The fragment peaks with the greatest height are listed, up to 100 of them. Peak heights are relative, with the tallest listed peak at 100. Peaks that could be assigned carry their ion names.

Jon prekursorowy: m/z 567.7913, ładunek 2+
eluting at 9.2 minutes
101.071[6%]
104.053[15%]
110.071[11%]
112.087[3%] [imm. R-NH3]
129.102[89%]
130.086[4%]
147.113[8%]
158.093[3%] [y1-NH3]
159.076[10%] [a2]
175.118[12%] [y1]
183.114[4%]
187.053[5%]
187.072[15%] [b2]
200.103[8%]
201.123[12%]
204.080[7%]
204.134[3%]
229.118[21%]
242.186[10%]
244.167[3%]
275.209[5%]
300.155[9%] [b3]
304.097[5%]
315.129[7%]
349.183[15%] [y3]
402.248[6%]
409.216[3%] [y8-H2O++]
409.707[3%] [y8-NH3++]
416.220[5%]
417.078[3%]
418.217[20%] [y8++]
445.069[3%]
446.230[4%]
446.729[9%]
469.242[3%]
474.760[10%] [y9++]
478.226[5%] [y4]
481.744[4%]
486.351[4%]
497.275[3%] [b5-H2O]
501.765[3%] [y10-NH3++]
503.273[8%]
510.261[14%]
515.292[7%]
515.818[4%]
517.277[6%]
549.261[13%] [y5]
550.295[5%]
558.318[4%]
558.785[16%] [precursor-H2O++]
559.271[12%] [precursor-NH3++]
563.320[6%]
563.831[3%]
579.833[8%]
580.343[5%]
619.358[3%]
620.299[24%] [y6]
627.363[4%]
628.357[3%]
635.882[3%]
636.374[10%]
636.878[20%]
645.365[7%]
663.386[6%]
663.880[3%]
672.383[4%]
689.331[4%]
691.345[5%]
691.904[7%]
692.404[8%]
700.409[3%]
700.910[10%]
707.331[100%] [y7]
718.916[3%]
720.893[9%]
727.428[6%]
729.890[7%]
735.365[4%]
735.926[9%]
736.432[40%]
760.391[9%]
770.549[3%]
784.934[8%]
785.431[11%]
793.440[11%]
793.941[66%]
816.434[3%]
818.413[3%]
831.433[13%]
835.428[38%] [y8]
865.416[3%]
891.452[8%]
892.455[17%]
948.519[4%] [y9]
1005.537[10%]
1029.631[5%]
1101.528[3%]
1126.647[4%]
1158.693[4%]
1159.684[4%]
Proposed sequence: DALKSAAESSR
Confidence in the match: very high, 99%
Close rivals: n/a
Theoretical neutral mass: 1133.5677 Da
Precursor error: +0.3 ppm
Cleavages seen: 8 of 10
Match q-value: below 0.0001
Source protein: Uncharacterized protein (Amuc_0513, B2UNY1)
Protein positions: 681-691
Organism: Akkermansia muciniphila
Residues the ladder does not order: D1-A2

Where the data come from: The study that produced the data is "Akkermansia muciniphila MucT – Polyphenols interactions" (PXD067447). The sample was obtained from Akkermansia muciniphila ATCC BAA-835. Protein cleavage by trypsin. The measurements used Orbitrap Exploris 480 as the mass spectrometer and HCD for fragmentation.